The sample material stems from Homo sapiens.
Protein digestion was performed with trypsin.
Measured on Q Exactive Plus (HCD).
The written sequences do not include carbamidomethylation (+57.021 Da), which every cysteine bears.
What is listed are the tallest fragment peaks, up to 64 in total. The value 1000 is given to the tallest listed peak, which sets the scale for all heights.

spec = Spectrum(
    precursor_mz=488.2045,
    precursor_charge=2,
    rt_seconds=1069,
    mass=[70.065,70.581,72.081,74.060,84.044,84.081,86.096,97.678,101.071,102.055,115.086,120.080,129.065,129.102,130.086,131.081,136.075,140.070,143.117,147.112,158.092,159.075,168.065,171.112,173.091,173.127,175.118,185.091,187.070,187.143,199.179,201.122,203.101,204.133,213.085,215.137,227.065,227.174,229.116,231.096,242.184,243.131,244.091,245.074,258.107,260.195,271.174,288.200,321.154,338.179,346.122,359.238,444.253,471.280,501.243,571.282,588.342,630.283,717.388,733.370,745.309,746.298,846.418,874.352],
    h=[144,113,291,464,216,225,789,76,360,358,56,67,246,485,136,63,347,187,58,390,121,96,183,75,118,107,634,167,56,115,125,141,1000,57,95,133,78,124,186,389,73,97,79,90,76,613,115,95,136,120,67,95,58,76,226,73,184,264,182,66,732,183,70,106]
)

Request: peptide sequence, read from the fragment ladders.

The precursor ion (m/z 488.2045, charge 2+) has a neutral mass of 974.394 Da.

y-ion series, C-terminus onward, starting at 19.018 (water plus a proton):
y1 175.118: +156.100 = R
y2 338.179: +163.061 = Y
y3 501.243: +163.064 = Y
y4 630.283: +129.040 = E
y5 745.309: +115.026 = D
y6 874.352: +129.043 = E
From the last y ion to the whole peptide (MH+): 101.05 = T

b ladder, read from the N-terminal end, beginning with a proton (1.007):
b2 231.096: +230.089 = possibly E + T
b3 346.122: +115.026 = D

The matched peptide is TEDEYYR, calculated mass 974.398 Da.

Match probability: 99%
Peak labels: 74.060: a1, 84.044: imm(E-H2O), 102.055: imm(E), 136.075: imm(Y), 158.092: y1-NH3, 175.118: y1, 203.101: a2, 213.085: b2-H2O, 231.096: b2, 321.154: y2-NH3, 338.179: y2, 346.122: b3, 501.243: y3, 630.283: y4, 745.309: y5, 874.352: y6